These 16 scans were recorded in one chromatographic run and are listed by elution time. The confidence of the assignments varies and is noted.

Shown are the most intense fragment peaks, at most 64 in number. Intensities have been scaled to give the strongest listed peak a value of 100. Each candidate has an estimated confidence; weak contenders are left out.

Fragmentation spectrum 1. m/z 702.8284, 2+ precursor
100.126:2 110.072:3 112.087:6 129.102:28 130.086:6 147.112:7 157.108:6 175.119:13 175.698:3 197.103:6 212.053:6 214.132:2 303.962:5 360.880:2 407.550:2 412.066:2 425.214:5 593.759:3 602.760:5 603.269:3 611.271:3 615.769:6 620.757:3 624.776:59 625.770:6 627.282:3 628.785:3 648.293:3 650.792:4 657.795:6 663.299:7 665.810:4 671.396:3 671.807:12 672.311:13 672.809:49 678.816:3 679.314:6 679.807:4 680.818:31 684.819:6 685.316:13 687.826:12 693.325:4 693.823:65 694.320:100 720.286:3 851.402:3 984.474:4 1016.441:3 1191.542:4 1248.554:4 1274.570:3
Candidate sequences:
  GRLQTESGEYSR with a sodium ion in place of a proton (+21.982 Da) (unlocalised) - 40%
  none of these - 60%
Peak labels: 175.119 y1 +R, 425.214 y3 +YS, 611.271 y5 +GE, 1191.542 y10, 214.132 b2 +GR, 851.402 b8, 615.769 b11^2 +EYS, 157.108 y1-H2O, 665.810 y11-NH3^2, 197.103 b2-NH3, 693.823 precursor-H2O^2, 694.320 precursor-NH3^2, 112.087 immonium R-NH3

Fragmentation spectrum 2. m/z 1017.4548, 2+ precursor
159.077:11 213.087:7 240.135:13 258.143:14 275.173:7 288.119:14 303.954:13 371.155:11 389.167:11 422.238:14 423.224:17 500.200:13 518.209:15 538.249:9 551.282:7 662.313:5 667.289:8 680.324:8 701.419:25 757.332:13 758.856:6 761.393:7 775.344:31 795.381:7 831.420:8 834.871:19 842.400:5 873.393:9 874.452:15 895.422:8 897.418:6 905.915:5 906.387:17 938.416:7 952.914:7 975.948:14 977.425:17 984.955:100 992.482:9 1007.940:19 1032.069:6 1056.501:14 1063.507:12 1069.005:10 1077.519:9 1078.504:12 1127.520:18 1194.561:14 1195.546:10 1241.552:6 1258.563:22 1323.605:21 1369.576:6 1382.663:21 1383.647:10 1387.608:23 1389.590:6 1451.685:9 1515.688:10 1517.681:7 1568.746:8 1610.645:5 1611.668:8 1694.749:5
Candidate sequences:
  SAETEKEMATM[+15.9949]KEEFQK isolated at M+1 - 70%
  SAETEKEMANM[+15.9949]KEDFEK isolated at M+1 - 15%
Peak labels (top candidate): 275.173 y2 +QK, 422.238 y3 +F, 551.282 y4 +E, 680.324 y5 +E, 1056.501 y8 +TM[+15.9949]K, 1127.520 y9 +A, 1258.563 y10 +M, 1387.608 y11 +E, 873.393 y14^2 +TEK, 159.077 b2 +SA, 288.119 b3 +E, 389.167 b4 +T, 518.209 b5 +E, 775.344 b7 +KE, 906.387 b8 +M, 977.425 b9 +A, 1611.668 b14, 258.143 y2-NH3, 662.313 y5-H2O, 938.416 y7-NH3, 1241.552 y10-NH3, 371.155 b4-H2O, 500.200 b5-H2O, 757.332 b7-H2O, 1694.749 b15-CH4SO

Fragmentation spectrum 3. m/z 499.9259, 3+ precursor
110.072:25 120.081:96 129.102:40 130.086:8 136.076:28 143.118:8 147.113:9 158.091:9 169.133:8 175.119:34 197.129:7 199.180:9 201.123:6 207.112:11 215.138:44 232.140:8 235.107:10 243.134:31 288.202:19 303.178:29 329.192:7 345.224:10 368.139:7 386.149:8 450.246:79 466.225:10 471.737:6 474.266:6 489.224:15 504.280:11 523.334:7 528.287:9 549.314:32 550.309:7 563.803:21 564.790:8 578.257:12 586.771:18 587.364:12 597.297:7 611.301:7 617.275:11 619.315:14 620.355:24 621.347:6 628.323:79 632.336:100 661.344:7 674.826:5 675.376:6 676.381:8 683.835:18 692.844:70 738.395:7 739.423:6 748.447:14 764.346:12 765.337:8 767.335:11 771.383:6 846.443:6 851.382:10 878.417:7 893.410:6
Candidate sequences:
  IEEALGDKAVFAGR plus a sodium ion in place of a proton (+21.982 Da), site not determined - 90%
Peak labels: 175.119 y1 +R, 232.140 y2 +G, 303.178 y3 +A, 450.246 y4 +F, 549.314 y5 +V, 620.355 y6 +A, 748.447 y7 +K, 471.737 y9^2 +GD[+21.9819], 528.287 y10^2 +L, 563.803 y11^2 +A, 628.323 y12^2 +E, 692.844 y13^2 +E, 243.134 b2 +IE, 878.417 b8, 158.091 y1-NH3, 619.315 y12-H2O^2, 683.835 y13-H2O^2, 466.225 b9-H2O^2, 215.138 a2, 120.081 immonium F

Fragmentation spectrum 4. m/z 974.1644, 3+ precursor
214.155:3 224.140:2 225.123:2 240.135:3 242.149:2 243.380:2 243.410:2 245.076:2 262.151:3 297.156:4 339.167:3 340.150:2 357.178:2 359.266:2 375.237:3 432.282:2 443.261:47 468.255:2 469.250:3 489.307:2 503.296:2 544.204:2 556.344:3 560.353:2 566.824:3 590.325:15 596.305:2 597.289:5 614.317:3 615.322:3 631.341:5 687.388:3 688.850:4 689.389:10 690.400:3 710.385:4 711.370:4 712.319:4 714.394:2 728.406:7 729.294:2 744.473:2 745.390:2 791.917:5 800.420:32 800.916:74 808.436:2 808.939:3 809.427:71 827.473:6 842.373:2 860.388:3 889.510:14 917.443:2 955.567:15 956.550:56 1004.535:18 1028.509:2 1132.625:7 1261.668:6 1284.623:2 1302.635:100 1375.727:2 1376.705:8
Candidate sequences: no confident match

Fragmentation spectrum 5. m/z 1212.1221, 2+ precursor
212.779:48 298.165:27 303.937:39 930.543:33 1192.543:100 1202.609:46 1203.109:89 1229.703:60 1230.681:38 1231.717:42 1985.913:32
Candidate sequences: no peptide assigned

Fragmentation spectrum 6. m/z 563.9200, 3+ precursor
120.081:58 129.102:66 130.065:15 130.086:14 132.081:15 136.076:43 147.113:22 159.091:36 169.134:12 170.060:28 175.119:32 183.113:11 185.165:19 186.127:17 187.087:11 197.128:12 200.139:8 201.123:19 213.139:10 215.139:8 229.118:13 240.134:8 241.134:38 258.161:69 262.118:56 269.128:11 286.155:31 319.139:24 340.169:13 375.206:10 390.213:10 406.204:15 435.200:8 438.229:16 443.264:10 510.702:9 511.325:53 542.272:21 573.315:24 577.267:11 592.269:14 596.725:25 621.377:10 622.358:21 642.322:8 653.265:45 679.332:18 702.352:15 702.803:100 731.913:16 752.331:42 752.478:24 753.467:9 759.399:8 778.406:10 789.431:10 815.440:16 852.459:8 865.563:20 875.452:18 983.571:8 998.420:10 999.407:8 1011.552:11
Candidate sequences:
  WVVIGDENYGEGSSR and a sodium ion in place of a proton (+21.982 Da), position not fixed by the fragments - 90%
Peak labels: 175.119 y1 +R, 406.204 y4 +GSS, 592.269 y6 +GE, 998.420 y9 +ENY, 596.725 y11^2 +GD[+21.9819], 653.265 y12^2 +I, 702.803 y13^2 +V, 752.331 y14^2 +V, 286.155 b2 +WV, 258.161 a2, 136.076 immonium Y, 159.091 immonium W

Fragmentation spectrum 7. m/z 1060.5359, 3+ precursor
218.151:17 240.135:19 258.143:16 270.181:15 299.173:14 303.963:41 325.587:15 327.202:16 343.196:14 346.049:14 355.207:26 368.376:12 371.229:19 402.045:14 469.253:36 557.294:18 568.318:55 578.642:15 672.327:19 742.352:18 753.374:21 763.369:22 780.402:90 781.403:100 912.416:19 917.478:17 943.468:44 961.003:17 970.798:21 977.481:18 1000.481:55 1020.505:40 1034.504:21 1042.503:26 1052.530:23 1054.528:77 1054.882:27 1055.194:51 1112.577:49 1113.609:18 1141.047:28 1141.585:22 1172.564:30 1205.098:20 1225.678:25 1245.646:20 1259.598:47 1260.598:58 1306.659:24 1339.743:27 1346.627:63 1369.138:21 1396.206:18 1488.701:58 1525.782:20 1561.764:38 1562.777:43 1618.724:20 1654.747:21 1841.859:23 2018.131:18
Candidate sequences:
  LGVTADDVKNVIIWGN[+0.9840]HSSTQYPDVNHAK - 25%
  none of these - 75%
Peak labels: 218.151 y2 +AK, 355.207 y3 +H, 469.253 y4 +N, 568.318 y5 +V, 780.402 y7 +PD, 943.468 y8 +Y, 1172.564 y10 +TQ, 1259.598 y11 +S, 1346.627 y12 +S, 742.352 y13^2 +H, 1034.504 y18^2, 1141.047 y20^2 +NV, 1205.098 y21^2 +K, 270.181 b3 +LGV, 371.229 b4 +T, 557.294 b6 +AD, 672.327 b7 +D, 1112.577 b11, 1225.678 b12 +I, 917.478 b17^2, 961.003 b18^2 +S, 1306.659 b24^2, 763.369 y7-NH3, 912.416 y16-H2O^2, 1245.646 y22-H2O^2, 753.374 b8-H2O, 1054.528 precursor-H2O^3, 240.135 internal GVT-H2O, 258.143 internal GVT, 327.202 internal NVI, 343.196 internal DVK, 1260.598 y11 13C

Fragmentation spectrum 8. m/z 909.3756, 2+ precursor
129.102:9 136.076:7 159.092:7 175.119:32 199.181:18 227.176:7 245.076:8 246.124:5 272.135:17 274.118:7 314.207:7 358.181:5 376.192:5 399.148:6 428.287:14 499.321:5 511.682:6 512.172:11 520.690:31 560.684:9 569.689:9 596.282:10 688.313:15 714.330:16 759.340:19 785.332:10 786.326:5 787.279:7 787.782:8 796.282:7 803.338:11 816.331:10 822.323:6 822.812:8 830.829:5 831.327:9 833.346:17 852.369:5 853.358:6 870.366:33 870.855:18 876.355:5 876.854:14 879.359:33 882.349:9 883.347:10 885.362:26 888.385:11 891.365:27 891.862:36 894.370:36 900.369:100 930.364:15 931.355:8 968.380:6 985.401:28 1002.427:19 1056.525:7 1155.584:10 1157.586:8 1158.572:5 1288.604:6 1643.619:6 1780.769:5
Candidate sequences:
  LISWYDNEYGYSNR and a calcium ion in place of two protons (+37.947 Da), position not fixed by the fragments - 90%
Peak labels: 175.119 y1 +R, 376.192 y3 +SN, 596.282 y5 +GY, 759.340 y6 +Y, 888.385 y7 +E, 1002.427 y8 +N, 796.282 y12^2, 227.176 b2 +LI, 314.207 b3 +S, 816.331 b6 +WYD[+37.9469], 930.364 b7 +N, 1643.619 b13, 272.135 y2-NH3, 358.181 y3-H2O, 870.366 y7-H2O, 985.401 y8-NH3, 569.689 y9-NH3^2, 787.279 y12-H2O^2, 787.782 y12-NH3^2, 199.181 a2, 900.369 precursor-H2O^2, 246.124 internal SW-CO, 274.118 internal SW, 136.076 immonium Y, 159.092 immonium W

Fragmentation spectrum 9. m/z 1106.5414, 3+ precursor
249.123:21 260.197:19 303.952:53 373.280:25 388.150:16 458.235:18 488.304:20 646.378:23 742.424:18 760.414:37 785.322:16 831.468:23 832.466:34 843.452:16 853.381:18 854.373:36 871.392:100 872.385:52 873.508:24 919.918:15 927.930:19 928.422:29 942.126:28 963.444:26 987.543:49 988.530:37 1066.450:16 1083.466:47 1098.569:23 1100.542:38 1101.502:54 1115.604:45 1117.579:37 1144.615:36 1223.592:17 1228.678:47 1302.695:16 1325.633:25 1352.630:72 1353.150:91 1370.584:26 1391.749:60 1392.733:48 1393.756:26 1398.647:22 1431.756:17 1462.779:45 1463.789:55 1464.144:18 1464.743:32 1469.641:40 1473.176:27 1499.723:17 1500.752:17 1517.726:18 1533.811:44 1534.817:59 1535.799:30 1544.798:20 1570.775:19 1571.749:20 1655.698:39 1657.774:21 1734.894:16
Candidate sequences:
  QREEQAEPDGTEVADKAAYLQNLNSADLLK isolated at M+1 - 90%
Peak labels: 260.197 y2 +LK, 373.280 y3 +L, 488.304 y4 +D, 646.378 y6 +SA, 760.414 y7 +N, 873.508 y8 +L, 987.543 y9 +N, 1115.604 y10 +Q, 1228.678 y11 +L, 1391.749 y12 +Y, 1462.779 y13 +A, 1533.811 y14 +A, 831.468 y15^2 +K, 1117.579 y21^2, 871.392 b7, 1083.466 b9 +PD, 1370.584 b12 +GTE, 1469.641 b13 +V, 1655.698 b15 +AD, 927.930 b17^2 +KA, 963.444 b18^2 +A, 1101.502 b20^2 +YL, 742.424 y7-H2O, 1098.569 y10-NH3, 853.381 b7-H2O, 854.373 b7-NH3, 1066.450 b9-NH3, 1464.144 b27-NH3^2, 1100.542 precursor-NH3^3, 1463.789 y13 13C, 1534.817 y14 13C

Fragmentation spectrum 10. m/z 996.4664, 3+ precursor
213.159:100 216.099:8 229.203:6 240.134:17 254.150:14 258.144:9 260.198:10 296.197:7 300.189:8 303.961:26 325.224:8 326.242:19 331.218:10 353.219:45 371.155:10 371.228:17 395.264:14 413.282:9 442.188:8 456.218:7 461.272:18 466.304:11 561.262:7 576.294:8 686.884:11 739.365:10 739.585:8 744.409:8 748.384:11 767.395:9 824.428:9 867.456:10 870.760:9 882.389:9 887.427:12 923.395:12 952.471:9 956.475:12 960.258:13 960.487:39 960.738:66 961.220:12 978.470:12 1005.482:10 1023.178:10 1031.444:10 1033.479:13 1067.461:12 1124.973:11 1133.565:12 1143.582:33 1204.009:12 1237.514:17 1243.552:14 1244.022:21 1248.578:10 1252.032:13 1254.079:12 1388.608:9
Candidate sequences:
  VIISAPSADAPMFVM[+15.9949]GVNHEKYDNSLK and a calcium ion in place of two protons (+37.947 Da), position not fixed by the fragments - 25%
  VIISAPSADAPM[+15.9949]FVMGVNHEKYDNSLK with a calcium ion in place of two protons (+37.947 Da) (unlocalised) - 10%
  none of these - 65%
Localization is not certain.
Peak labels (top candidate): 260.198 y2 +LK, 461.272 y4 +NS, 576.294 y5 +D, 739.365 y6 +Y, 867.456 y7 +K, 1067.461 y18^2, 1124.973 y19^2 +D, 1204.009 y21^2 +SA, 213.159 b2 +VI, 326.242 b3 +I, 413.282 b4 +S, 1243.552 y22-H2O^2, 1244.022 y22-NH3^2, 395.264 b4-H2O, 466.304 b5-H2O, 371.155 internal PSAD

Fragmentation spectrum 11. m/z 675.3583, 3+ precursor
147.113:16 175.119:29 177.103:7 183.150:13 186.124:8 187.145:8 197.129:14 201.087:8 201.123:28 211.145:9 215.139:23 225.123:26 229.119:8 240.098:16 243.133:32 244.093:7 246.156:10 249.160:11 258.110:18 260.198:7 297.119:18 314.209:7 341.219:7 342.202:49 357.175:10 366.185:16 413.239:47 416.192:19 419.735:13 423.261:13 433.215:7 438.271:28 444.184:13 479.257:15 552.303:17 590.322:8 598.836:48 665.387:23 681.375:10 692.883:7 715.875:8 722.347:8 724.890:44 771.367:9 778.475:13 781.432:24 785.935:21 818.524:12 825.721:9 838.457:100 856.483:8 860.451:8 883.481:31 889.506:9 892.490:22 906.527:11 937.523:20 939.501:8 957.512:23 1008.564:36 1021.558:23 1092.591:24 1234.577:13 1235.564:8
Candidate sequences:
  EQGFLSYWRGNLANVIR isolated at M+1 - 90%
Peak labels: 175.119 y1 +R, 681.375 y11^2, 724.890 y12^2 +S, 781.432 y13^2 +L, 883.481 y15^2 +GF, 258.110 b2 +EQ, 240.098 b2-H2O, 297.119 b3-H2O, 444.184 b4-H2O

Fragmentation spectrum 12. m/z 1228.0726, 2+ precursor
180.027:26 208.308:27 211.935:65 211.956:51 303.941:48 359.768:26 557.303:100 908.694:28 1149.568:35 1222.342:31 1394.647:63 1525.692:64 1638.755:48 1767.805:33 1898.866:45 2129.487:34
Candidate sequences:
  VADEC[+57.0215]IQIMGGMGFMKEPGVER isolated at M+1 - 60%
  none of these - 40%
Peak labels: 557.303 y5, 1149.568 y10, 1394.647 y13 +GGM, 1525.692 y14 +M

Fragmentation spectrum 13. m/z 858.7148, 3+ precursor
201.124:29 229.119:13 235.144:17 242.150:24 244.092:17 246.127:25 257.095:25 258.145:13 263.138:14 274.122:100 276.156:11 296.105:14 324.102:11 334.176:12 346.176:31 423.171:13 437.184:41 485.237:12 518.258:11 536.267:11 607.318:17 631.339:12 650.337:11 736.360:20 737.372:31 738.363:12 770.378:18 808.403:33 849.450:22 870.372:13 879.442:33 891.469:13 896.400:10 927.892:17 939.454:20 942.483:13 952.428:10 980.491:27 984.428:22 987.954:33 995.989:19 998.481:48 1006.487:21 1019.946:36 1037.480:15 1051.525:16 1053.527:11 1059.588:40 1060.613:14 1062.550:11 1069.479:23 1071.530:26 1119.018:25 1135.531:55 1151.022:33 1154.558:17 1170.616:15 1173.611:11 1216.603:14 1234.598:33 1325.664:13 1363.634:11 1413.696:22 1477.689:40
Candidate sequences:
  LC[+57.0215]YVALDFEQEMATAASSSSLEK, carrying an aluminium ion in place of three protons (+23.958 Da) at an undetermined site - 90%
Peak labels: 276.156 y2 +EK, 650.337 y6, 737.372 y7 +S, 808.403 y8 +A, 879.442 y9 +A, 980.491 y10 +T, 1051.525 y11 +A, 870.372 y16^2, 927.892 y17^2 +D, 984.428 y18^2 +L, 1019.946 y19^2 +A, 1069.479 y20^2 +V, 1151.022 y21^2 +Y, 274.122 b2 +LC[+57.0215], 437.184 b3 +Y, 258.145 y2-H2O, 246.127 a2, 334.176 internal YVA, 423.171 internal C[+57.0215]YV

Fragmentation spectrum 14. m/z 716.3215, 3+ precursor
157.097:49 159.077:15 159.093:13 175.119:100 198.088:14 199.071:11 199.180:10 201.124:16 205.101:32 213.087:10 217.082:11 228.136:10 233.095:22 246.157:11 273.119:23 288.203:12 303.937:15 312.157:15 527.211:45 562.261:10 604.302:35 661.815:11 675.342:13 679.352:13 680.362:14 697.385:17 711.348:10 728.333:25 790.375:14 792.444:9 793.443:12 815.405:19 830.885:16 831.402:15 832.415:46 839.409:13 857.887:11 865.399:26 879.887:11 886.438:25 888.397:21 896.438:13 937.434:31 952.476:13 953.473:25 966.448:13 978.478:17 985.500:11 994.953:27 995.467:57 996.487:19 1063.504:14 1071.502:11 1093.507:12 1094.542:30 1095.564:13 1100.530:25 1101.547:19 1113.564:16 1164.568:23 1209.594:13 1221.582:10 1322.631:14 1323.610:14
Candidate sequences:
  GTGGVDTAAVADVYDISNIDR plus a calcium ion in place of two protons (+37.947 Da), site not determined - 90%
Peak labels: 175.119 y1 +R, 604.302 y5, 832.415 y7 +DI, 995.467 y8 +Y, 1094.542 y9 +V, 1209.594 y10 +D, 888.397 y16^2, 966.448 y18^2 +GV, 994.953 y19^2 +G, 159.077 b2 +GT, 273.119 b4 +GG, 815.405 y7-NH3, 879.887 y16-NH3^2, 198.088 b3-H2O

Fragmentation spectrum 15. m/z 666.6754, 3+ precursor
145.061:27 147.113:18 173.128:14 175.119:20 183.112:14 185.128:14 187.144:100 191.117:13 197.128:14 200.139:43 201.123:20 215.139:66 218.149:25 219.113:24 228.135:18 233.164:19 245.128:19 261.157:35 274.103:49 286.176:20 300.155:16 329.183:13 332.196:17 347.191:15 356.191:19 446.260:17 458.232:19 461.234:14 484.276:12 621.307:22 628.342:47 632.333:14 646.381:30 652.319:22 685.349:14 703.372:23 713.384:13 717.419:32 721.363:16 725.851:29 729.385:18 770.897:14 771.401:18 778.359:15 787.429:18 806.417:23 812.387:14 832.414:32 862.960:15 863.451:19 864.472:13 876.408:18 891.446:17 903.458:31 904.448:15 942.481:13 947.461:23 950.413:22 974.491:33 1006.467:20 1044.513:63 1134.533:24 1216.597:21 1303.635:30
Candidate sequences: unidentified

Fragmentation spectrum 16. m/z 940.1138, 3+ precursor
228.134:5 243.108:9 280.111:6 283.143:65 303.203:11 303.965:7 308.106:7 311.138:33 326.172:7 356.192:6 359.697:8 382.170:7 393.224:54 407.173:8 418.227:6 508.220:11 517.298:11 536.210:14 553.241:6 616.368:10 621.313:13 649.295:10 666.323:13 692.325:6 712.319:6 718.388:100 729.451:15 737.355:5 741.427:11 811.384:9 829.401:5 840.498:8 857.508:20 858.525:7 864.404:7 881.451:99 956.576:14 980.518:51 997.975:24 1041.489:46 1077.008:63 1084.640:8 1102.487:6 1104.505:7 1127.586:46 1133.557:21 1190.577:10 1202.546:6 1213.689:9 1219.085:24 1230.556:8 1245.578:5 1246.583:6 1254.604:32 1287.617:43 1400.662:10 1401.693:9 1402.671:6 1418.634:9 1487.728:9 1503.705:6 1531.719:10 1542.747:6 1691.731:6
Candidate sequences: not identified

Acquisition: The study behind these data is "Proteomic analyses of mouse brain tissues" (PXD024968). The analysed material came from Mus musculus. The study examines brain proteome changes in a creatine transporter (Slc6a8) knockout mouse model of creatine transporter deficiency and the effect of intranasal dodecyl creatine ester treatment. Label-free proteomics was done on cortex, hippocampus, cerebellum, brain stem and muscle from wild-type, vehicle-treated knockout and treated knockout mice (8 per group). This run set holds vehicle-treated knockout and wild-type mice. Protease used: trypsin. Setup: Q Exactive HF, HCD.